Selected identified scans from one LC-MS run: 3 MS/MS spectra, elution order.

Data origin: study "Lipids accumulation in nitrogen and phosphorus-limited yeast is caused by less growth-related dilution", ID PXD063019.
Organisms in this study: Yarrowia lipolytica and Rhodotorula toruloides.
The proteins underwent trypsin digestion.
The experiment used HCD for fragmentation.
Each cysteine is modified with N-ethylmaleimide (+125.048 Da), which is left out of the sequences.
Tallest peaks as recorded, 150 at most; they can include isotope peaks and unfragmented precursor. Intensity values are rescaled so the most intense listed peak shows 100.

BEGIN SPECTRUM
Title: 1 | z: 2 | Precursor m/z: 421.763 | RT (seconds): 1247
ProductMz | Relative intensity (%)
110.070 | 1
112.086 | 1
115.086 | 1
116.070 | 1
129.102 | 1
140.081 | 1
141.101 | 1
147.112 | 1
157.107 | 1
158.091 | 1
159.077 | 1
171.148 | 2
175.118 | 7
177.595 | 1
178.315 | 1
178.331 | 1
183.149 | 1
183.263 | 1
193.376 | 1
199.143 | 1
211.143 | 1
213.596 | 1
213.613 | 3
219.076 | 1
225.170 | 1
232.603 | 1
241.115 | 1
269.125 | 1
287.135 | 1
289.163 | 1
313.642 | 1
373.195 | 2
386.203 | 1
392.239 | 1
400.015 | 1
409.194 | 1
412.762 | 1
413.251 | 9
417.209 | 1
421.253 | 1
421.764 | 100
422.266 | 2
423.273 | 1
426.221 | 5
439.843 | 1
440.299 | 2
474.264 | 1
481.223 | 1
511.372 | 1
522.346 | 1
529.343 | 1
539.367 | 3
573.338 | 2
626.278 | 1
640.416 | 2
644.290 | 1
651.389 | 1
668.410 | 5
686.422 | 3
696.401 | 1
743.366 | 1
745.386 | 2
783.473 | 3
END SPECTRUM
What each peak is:
y1 +R 175.118
y4 +AVE 474.264
y5 +V 573.338
y6 +L 686.422
b4 440.299
b5 +V 539.367
b6 +E 668.410
y1-H2O 157.107
y1-NH3 158.091
y2-NH3 287.135
y3-NH3 386.203
b5-NH3 522.346
b6-NH3 651.389
a5 511.372
a6 640.416
parent-H2O++ 412.762
parent-NH3++ 413.251
parent++ 421.764
R-NH3 immonium 112.086
parent++ isotope 422.266
What it could be:
1) RLVAVER	fairly confident
Chemical formula: C36H67N13O10
Bond coverage: 6 of 6

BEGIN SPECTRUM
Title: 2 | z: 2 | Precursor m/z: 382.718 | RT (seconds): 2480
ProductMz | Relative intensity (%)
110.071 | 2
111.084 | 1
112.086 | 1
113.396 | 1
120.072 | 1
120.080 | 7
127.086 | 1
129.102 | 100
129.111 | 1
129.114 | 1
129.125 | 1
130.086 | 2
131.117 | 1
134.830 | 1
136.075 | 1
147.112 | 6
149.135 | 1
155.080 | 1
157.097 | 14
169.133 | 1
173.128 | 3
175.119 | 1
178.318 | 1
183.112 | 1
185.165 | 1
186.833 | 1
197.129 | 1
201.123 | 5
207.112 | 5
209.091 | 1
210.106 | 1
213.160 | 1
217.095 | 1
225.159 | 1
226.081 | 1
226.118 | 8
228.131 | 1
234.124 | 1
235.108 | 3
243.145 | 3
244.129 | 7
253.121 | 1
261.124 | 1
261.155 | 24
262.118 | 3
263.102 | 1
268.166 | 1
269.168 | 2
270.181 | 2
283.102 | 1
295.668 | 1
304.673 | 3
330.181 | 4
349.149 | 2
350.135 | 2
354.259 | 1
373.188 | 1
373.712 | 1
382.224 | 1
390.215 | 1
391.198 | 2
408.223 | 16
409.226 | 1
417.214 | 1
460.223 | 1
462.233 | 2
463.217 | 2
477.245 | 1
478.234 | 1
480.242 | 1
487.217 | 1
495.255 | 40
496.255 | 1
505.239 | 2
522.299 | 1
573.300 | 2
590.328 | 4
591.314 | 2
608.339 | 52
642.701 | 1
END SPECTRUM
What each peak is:
y1 +K 147.112
y2 +N 261.155
y3 +F 408.223
y4 +S 495.255
y5 +L 608.339
y5++ 304.673
b2 +GV 157.097
b3 +L 270.181
y1-NH3 130.086
y2-H2O 243.145
y2-NH3 244.129
y3-H2O 390.215
y3-NH3 391.198
y4-H2O 477.245
y5-H2O 590.328
y5-NH3 591.314
y5-H2O++ 295.668
a2 129.102
parent-H2O++ 373.712
internal LS-CO 173.128
internal LS-H2O 183.112
internal VL-CO 185.165
internal LS 201.123
internal SF-CO 207.112
internal VL 213.160
internal SF-H2O 217.095
internal FN-CO 234.124
internal SF 235.108
internal FN 262.118
internal SFN 349.149
internal LSFN 462.233
F immonium 120.080
y3 isotope 409.226
y4 isotope 496.255
What it could be:
1) GVLSFNK	fairly confident
Chemical formula: C35H57N9O10
Bond coverage: 5 of 6
Protein: FGENESH: predicted gene_5.71 protein (FGENESH: predicted gene_5.71, A0A061APW2)
Organism: Rhodotorula toruloides

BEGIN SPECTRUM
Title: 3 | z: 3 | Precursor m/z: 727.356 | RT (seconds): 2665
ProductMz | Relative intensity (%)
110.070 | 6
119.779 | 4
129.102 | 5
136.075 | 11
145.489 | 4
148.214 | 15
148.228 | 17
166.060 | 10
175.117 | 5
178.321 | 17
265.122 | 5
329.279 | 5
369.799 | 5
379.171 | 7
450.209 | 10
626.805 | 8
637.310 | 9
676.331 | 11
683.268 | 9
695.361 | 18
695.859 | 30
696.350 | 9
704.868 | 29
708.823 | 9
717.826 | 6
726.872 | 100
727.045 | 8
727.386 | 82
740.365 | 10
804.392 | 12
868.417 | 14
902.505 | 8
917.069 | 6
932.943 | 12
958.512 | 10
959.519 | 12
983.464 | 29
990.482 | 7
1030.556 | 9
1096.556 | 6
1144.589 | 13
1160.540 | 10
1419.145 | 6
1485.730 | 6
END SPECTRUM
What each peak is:
y1 +R 175.117
y11++ 626.805
y12++ +V 676.331
y13++ +Q 740.365
y14++ +Q 804.392
y15++ +Q 868.417
y16++ +E 932.943
y17++ +T 983.464
What it could be:
1) TLTEQQQVAASMMTNSQRR	fairly confident
Chemical formula: C86H150N30O32S2
Bond coverage: 8 of 18